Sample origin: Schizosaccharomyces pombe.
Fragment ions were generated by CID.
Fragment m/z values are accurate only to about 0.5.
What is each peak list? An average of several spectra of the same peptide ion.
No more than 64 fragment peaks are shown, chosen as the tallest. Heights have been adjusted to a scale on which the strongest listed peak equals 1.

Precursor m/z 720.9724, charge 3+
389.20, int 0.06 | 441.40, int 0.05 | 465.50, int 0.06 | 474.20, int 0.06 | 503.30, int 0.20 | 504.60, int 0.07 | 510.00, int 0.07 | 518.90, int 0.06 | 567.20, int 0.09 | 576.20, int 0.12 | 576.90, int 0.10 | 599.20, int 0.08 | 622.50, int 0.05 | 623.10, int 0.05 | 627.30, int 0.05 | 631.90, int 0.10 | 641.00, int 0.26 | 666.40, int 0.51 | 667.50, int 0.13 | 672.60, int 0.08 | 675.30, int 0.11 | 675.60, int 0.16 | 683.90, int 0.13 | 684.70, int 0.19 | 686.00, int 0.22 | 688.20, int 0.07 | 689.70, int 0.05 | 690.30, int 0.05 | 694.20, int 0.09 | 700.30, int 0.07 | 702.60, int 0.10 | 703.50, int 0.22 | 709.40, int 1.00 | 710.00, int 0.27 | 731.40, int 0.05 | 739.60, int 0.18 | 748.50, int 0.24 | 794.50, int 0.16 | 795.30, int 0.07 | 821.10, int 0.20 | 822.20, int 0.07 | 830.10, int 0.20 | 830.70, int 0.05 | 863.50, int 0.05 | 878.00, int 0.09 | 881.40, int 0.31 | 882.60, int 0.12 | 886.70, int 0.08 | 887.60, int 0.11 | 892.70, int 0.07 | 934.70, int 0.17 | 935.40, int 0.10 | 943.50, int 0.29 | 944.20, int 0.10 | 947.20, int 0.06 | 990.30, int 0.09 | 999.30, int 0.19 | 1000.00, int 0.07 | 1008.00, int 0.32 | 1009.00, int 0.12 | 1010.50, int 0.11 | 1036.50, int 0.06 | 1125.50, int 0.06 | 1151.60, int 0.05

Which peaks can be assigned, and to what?
666.40 y5, 1008.00 b17^2, 881.40 y7, 943.50 b16^2, 641.00 b11^2, 748.50 b13^2, 503.30 y4, 830.10 b14^2, 794.50 y6, 667.50 y5 M+1, 882.60 y7 M+1, 576.20 b10^2, 1010.50 y8, 675.30 b12-18^2, 631.90 b11-18^2, 878.00 b15-18^2, 567.20 b10-18^2, 672.60 y11^2, 389.20 y3, 1125.50 y9, 1036.50 b9, 518.90 b9^2, 441.40 y7^2, 731.40 b6, 863.50 y7-18

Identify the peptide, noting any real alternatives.
EVHDSYSM(ox)ADESQYNLEK - 99%

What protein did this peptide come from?
Probable peptide transporter ptr2 (ptr2, Q9P380), residues 590 to 607.

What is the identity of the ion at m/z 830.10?
The ion b14^2 gives the peak at m/z 830.10; it corresponds to the first 14 residues (EVHDSYSMADESQY), charge 2+.

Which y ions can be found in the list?
y3, y4, y5, y6, y7, y8, y9 and y11.